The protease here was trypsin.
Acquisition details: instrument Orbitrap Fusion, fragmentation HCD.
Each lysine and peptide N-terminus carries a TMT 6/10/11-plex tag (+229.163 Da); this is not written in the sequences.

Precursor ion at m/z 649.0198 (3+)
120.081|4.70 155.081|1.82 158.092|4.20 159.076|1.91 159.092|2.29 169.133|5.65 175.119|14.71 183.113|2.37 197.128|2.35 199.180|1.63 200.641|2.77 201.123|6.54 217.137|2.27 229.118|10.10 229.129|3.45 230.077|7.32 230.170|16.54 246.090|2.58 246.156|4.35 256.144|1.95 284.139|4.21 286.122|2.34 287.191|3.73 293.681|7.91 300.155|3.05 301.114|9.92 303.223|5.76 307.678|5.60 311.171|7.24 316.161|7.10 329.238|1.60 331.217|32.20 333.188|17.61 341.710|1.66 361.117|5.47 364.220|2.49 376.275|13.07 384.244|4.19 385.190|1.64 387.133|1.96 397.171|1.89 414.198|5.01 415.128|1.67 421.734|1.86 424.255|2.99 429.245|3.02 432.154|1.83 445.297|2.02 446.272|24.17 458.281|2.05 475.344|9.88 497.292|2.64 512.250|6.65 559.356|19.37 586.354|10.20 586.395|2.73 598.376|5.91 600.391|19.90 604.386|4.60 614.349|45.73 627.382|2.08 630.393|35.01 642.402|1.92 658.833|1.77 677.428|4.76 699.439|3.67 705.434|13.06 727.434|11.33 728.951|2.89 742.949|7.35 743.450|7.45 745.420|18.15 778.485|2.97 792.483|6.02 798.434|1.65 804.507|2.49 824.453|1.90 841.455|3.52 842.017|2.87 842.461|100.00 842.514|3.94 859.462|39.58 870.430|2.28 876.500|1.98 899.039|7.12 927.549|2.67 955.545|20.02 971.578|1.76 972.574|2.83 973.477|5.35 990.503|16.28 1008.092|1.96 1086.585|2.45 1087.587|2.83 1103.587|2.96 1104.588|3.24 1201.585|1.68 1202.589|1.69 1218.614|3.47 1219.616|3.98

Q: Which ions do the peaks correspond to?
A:
175.119,y1 +R
246.156,y2 +A
333.188,y3 +S
446.272,y4 +I
559.356,y5 +L
630.393,y6 +A
745.420,y7 +D
859.462,y8 +N
990.503,y9 +M
1103.587,y10 +L
1218.614,y11 +D
331.217,b1 +T
614.349,b3 +PW
727.434,b4 +L
842.461,b5 +D
955.545,b6 +L
1086.585,b7 +M
158.092,y1-NH3
229.129,y2-NH3
316.161,y3-NH3
429.245,y4-NH3
841.455,y8-H2O
973.477,y9-NH3
1201.585,y11-NH3
824.453,b5-H2O
303.223,a1
586.354,a3
699.439,a4
927.549,a6
159.076,int. SA
183.113,int. IS-H2O
201.123,int. IS
229.118,int. LD
230.077,int. ND
246.090,int. MN
256.144,int. PW-CO
284.139,int. PW
300.155,int. DAL
301.114,int. NDA
361.117,int. MND
414.198,int. NDAL
432.154,int. MNDA
512.250,int. PWLD
159.092,Imm-W
230.170,whole tag
1087.587,b7 M+1
1104.588,y10 M+1
1202.589,y11-NH3 M+1
1219.616,y11 M+1

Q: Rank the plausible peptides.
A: TPWLDLMNDALISAR
ID confidence: secure, 99%

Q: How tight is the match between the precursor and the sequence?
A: The expected m/z is 649.0187, making the error +1.7 ppm.

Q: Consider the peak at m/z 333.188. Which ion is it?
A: The ion observed at m/z 333.188 is y3. It represents the last 3 residues (SAR), charge 1+.

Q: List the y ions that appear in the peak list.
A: y1, y2, y3, y4, y5, y6, y7, y8, y9, y10 and y11.